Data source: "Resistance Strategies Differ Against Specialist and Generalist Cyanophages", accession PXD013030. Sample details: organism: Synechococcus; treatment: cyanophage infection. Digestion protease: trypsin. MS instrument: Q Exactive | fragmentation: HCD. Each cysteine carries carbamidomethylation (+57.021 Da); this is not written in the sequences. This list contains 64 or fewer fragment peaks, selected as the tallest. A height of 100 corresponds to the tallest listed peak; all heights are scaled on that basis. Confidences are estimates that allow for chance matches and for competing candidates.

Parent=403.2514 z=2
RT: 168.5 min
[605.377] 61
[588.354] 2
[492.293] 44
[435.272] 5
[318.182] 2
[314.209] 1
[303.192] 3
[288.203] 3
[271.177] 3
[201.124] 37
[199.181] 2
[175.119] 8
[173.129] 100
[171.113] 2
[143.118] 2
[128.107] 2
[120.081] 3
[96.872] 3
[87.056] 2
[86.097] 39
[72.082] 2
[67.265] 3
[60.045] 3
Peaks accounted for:
175.119 → y1 +R
288.203 → y2 +I
435.272 → y3 +F
492.293 → y4 +G
605.377 → y5 +L
303.192 → y5++
201.124 → b2 +SL
314.209 → b3 +L
271.177 → y2-NH3
588.354 → y5-NH3
60.045 → a1
173.129 → a2
143.118 → int LG-CO
171.113 → int LG
318.182 → int LGF
86.097 → imm. L/I
120.081 → imm. F
Possible sequences:
1. SLLGFIR (99%)
Chemical formula: C38H64N10O9; Theoretical neutral mass: 804.4858 Da; Precursor error: +3.1 ppm; Neutral mass: 804.488 Da